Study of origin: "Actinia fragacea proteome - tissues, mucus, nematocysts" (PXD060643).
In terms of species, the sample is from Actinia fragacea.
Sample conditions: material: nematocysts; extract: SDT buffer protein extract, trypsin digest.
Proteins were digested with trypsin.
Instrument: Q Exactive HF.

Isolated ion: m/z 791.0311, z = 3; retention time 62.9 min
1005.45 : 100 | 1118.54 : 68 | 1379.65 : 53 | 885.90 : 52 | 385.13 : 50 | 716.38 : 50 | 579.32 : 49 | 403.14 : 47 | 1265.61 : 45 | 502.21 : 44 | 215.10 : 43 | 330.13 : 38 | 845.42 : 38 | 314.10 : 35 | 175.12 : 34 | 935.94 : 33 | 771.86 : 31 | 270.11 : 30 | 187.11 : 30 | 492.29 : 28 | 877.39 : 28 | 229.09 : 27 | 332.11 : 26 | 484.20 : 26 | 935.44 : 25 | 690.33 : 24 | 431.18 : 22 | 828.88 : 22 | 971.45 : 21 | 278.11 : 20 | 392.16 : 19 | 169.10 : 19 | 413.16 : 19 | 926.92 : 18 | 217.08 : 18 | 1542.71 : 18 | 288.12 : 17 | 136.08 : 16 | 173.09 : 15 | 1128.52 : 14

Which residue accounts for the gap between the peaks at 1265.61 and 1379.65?
The gap amounts to 114.04; the matching residue is asparagine (N) at residue mass 114.04.

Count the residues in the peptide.
Peptide length = 20 residues.

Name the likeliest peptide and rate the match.
VDDTAVNNYNFLC(cam)EHSGFIR
Confidence: high

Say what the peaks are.
136.08 -> immonium Y, 173.09 -> TA internal, 175.12 -> y1, 187.11 -> a2, 215.10 -> b2, 217.08 -> DT internal, 229.09 -> NN internal, 270.11 -> DTA-18 internal, 278.11 -> NY internal, 288.12 -> DTA internal, 314.10 -> DDT-18 internal, 330.13 -> b3, 332.11 -> DDT internal, 392.16 -> NNY internal, 403.14 -> DDTA internal, 413.16 -> b4-18, 431.18 -> b4, 484.20 -> b5-18, 492.29 -> y4, 502.21 -> b5, 579.32 -> y5, 690.33 -> y11^2+, 716.38 -> y6, 771.86 -> y12^2+, 828.88 -> y13^2+, 845.42 -> y7, 877.39 -> y14-17^2+, 885.90 -> y14^2+, 926.92 -> y15-17^2+, 935.44 -> y15^2+, 935.94 -> y15^2+ 13C, 1005.45 -> y8, 1118.54 -> y9, 1265.61 -> y10, 1379.65 -> y11, 1542.71 -> y12